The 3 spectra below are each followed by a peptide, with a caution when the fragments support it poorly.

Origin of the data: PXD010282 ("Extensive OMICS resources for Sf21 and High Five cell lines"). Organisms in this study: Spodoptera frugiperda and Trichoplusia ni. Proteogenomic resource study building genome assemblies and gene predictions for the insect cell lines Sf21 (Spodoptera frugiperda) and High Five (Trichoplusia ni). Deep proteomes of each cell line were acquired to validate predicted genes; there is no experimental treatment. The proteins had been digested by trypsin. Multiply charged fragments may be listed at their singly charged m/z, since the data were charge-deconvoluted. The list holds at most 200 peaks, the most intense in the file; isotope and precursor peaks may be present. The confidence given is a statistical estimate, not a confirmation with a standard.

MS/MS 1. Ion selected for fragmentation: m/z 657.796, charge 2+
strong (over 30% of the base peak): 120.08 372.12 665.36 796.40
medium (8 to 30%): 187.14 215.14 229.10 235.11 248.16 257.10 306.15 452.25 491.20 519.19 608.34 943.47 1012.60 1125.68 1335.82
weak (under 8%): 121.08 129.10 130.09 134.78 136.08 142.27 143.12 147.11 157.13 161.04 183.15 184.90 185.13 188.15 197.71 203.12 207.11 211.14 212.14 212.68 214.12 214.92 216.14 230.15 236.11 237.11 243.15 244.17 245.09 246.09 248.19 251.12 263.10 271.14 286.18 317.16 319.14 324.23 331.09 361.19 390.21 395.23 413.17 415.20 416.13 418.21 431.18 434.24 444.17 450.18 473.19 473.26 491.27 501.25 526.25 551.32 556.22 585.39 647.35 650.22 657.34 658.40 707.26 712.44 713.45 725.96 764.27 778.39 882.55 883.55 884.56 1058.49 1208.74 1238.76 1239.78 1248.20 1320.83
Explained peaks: 120.08 (immonium F), 121.08 (immonium F+i), 129.10 (y1-18), 130.09 (y1-17), 147.11 (y1), 214.12 (internal-GGV), 229.10 (a2), 230.15 (y2-18), 235.11 (internal-DF-28), 236.11 (internal-DF-28+i), 237.11 (internal-DF-28+2i), 246.09 (internal-MGG), 248.16 (y2), 257.10 (b2), 263.10 (internal-DF), 271.14 (internal-GGVG), 306.15 (internal-GFT), 361.19 (internal-GVGF), 372.12 (b3), 395.23 (y3), 434.24 (y4-18), 452.25 (y4), 491.20 (a4), 519.19 (b4), 551.32 (y5), 608.34 (y6), 647.35 (y7-18), 665.36 (y7), 707.26 (b6), 764.27 (b7), 778.39 (y8-18), 796.40 (y8), 943.47 (y9), 1058.49 (y10)
Putative peptide: C[+39.9949]IDFMGGVGFTK
P(correct): 0.75
Next best: something unlisted, 0.25

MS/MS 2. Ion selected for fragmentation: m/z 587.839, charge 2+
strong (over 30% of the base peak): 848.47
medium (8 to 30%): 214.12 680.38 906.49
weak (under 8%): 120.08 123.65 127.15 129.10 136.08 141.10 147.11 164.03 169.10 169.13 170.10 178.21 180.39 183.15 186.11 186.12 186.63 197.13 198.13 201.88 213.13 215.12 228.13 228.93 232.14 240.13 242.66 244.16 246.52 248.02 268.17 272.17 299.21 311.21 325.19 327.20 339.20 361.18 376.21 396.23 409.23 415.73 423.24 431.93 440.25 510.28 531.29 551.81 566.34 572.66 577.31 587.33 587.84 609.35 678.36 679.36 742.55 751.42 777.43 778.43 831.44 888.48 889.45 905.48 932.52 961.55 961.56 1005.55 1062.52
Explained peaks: 141.10 (internal-PA-28), 169.10 (internal-PA), 170.10 (internal-PA+i), 186.12 (a2), 214.12 (b2), 215.12 (b2+i), 240.13 (internal-PAA), 272.17 (y2), 299.21 (a3), 327.20 (b3), 339.20 (internal-PAAV), 376.21 (y7^2), 409.23 (y3), 415.73 (y8-18^2), 440.25 (internal-PAAVT), 510.28 (y4), 577.31 (internal-PAAVTH), 587.84 (parent^2), 609.35 (y5), 680.38 (y6), 751.42 (y7), 831.44 (y8-17), 848.47 (y8), 961.56 (y9)
Putative peptide: [+43.0058]-GLLPAAVTHPR
P(correct): 0.80
Next best: something unlisted, 0.20

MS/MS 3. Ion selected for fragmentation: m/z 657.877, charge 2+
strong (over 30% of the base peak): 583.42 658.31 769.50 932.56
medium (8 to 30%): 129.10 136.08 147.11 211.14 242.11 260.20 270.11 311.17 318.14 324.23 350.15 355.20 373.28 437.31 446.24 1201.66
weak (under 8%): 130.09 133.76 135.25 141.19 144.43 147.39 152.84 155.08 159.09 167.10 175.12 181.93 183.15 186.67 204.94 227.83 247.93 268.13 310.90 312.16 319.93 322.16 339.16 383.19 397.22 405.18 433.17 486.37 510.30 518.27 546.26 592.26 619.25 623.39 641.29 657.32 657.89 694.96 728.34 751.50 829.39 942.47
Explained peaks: 129.10 (y1-18), 130.09 (y1-17), 136.08 (immonium Y), 147.11 (y1), 155.08 (internal-T[-18.0106]A), 159.09 (immonium W), 183.15 (internal-PL-28), 211.14 (internal-PL), 260.20 (y2), 270.11 (internal-DT[-18.0106]A), 312.16 (b3), 318.14 (internal-T[-18.0106]AY), 322.16 (internal-YW-28), 324.23 (internal-PLL), 350.15 (internal-YW), 355.20 (a4), 373.28 (y3), 383.19 (b4), 397.22 (internal-WPL), 433.17 (internal-DT[-18.0106]AY), 437.31 (internal-PLLL), 486.37 (y4), 546.26 (b5), 583.42 (y5), 769.50 (y6), 829.39 (b7), 932.56 (y7), 942.47 (b8), 1201.66 (y10)
Putative peptide: LDT[-18.0106]AYWPLLLK
P(correct): 0.45
Next best: LD[-18.0106]TAYWPLLLK, 0.40
The peaks do not settle the modification site.